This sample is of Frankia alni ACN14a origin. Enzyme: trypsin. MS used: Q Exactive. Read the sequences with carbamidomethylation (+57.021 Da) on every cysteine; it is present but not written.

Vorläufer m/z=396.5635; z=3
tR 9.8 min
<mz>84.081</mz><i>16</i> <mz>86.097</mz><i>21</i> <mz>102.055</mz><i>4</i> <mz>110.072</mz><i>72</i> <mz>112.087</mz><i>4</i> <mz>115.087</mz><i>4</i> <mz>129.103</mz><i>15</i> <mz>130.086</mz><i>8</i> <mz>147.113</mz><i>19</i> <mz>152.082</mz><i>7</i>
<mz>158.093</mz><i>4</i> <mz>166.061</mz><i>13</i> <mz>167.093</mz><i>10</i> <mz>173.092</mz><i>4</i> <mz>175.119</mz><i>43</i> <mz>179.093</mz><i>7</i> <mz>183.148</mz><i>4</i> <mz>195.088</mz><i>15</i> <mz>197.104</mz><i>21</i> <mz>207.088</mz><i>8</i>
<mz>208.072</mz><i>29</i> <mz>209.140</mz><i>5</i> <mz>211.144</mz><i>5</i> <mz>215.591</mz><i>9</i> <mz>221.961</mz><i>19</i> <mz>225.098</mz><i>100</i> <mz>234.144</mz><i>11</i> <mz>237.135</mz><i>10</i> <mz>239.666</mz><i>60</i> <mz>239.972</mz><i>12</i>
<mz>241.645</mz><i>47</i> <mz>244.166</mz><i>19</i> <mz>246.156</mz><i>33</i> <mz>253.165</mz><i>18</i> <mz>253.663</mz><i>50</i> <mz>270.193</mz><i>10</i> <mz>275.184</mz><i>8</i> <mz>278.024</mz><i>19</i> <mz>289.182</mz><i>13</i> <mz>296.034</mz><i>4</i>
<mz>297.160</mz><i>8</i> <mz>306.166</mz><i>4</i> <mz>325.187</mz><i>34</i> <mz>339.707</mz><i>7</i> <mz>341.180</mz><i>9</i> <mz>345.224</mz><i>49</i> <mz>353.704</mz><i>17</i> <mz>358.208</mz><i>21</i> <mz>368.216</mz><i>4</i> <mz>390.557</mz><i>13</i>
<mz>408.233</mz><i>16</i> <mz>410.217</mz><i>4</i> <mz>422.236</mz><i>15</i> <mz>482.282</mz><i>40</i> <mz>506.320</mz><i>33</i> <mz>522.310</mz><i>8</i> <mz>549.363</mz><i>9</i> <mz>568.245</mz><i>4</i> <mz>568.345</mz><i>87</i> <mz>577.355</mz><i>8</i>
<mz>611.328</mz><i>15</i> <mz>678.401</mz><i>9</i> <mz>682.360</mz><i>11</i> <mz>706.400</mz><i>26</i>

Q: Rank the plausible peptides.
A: LRVHAEHVAR
Estimated probability: 0.99

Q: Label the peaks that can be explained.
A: 86.097: L/I immonium, 102.055: E immonium, 110.072: H immonium, 112.087: R-NH3 immonium, 158.093: y1-NH3, 175.119: y1, 209.140: internal VH-CO, 237.135: internal VH, 241.645: y4++, 246.156: y2, 253.165: b2-NH3, 253.663: b4++, 270.193: b2, 289.182: b5++, 297.160: y5-H2O++, 306.166: y5++, 345.224: y3, 353.704: b6++, 390.557: precursor-H2O+++, 410.217: y7++, 422.236: b7++, 482.282: y4, 506.320: b4, 549.363: a5, 577.355: b5, 611.328: y5, 678.401: a6, 682.360: y6, 706.400: b6

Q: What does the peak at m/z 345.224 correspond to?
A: The peak at m/z 345.224 is assigned to y3, which represents the last 3 residues (VAR), charge 1+.

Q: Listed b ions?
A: b2, b4, b5, b6 and b7.